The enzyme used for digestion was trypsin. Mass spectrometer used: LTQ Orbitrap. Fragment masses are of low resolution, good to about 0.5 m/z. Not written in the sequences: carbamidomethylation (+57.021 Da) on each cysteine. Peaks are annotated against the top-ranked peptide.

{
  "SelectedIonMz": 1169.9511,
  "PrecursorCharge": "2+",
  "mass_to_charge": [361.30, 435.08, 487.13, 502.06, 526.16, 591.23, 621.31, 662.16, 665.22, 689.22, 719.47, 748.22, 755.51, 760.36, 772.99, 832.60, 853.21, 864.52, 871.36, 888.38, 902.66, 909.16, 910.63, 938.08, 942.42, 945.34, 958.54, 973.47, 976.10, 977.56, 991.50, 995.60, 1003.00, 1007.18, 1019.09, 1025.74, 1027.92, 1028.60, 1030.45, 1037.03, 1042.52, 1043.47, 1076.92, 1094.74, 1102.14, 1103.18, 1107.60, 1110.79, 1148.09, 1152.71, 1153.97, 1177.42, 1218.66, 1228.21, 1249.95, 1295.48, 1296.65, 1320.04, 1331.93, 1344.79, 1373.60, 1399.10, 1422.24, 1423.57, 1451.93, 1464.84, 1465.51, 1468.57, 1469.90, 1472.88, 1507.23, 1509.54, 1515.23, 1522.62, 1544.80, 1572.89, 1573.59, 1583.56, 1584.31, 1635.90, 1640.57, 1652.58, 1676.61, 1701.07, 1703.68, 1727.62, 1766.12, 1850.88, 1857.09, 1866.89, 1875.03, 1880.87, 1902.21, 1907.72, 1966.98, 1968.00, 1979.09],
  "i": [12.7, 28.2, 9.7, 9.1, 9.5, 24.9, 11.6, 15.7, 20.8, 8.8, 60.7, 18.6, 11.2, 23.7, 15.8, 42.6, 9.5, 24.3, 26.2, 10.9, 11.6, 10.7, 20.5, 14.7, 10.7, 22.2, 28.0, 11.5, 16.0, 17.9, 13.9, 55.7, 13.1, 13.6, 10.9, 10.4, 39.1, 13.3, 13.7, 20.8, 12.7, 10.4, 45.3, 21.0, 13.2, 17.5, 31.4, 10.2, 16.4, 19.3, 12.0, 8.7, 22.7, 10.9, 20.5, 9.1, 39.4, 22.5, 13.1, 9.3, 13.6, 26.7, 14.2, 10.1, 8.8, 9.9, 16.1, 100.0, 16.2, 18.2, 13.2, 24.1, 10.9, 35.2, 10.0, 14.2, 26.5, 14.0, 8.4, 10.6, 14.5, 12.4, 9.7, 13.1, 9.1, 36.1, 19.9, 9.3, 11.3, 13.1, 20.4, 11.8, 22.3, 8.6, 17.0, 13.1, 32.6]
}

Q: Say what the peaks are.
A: {"y3": 361.30, "y6": 719.47, "y7": 832.60, "y8": 995.60, "y9": 1110.79, "y11": 1296.65, "y13": 1468.57, "y14": 1583.56, "y15": 1640.57, "y16": 1727.62, "y16++": 864.52, "y17": 1875.03, "y17++": 938.08, "b8": 871.36, "y8-H2O": 977.56, "b10-H3PO4": 945.34, "b15-H3PO4": 1522.62, "b18-H3PO4": 1880.87}

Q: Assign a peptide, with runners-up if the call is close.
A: {"APS[Phospho]EFSGDGDEGDYIENDSVR": "fairly confident, 95%"}